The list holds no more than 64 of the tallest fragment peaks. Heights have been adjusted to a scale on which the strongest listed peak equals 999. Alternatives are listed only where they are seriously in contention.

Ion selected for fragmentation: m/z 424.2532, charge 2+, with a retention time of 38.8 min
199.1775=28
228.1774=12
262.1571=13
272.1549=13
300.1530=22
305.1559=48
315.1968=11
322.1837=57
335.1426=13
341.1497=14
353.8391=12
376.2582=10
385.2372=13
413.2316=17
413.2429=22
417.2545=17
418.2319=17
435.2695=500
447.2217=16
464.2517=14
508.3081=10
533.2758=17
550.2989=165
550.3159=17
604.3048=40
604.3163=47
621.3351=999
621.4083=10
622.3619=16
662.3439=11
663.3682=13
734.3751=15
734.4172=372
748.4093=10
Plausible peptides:
1) IIADIFR	confident
Molecular formula: C40H66N10O10
Theoretical neutral mass: 846.4963 Da
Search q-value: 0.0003
Protein match: Glutamate racemase (murI, A0A0H3CCL4)
Protein's organism: Caulobacter vibrioides
Cleavage: one end was not made by the enzyme
Stretches of unproven order: F6-R7
Peaks accounted for: 621.3351 is y5, 435.2695 is y3, 734.4172 is y6, 550.2989 is y4, 322.1837 is y2, 305.1559 is y2-NH3, 604.3048 is y5-NH3, 199.1775 is a2, 413.2429 is b4, 300.1530 is internal IAD, 533.2758 is y4-NH3, 447.2217 is internal ADIF, 508.3081 is b5-H2O

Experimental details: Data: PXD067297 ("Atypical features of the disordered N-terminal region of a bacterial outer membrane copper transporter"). The sample comes from Caulobacter vibrioides NA1000. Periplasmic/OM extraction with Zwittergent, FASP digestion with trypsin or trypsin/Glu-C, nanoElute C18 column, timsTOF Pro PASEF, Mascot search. Digestion: trypsin. Data acquired on timsTOF Pro.